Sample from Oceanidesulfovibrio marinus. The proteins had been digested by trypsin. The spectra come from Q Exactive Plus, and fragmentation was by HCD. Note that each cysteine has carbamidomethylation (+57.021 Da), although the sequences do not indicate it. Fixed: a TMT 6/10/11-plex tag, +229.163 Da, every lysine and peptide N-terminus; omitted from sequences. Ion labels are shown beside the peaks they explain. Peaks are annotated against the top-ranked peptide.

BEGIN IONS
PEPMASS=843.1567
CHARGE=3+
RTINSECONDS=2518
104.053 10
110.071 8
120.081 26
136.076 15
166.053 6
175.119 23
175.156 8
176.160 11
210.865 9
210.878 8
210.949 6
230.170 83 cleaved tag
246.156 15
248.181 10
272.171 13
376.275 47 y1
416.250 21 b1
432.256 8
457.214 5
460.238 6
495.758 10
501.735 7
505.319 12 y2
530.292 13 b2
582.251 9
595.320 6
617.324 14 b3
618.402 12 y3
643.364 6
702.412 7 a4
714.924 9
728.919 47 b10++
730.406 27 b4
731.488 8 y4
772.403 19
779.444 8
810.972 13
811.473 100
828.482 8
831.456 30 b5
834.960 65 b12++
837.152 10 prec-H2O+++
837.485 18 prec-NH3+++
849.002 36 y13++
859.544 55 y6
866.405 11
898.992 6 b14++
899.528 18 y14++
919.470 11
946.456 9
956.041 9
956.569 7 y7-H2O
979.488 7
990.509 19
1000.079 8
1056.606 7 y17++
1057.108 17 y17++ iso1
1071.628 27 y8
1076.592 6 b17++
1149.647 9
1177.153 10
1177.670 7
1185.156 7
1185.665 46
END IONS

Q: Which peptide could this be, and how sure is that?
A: WNSITPGGGKPDGALLEK
Conf.: confident, 99%
Next best: -

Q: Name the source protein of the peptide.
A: Superoxide dismutase (E8L03_16435, A0ABX6NL54), residues 124 to 141; number of other genes with the same peptide: 1.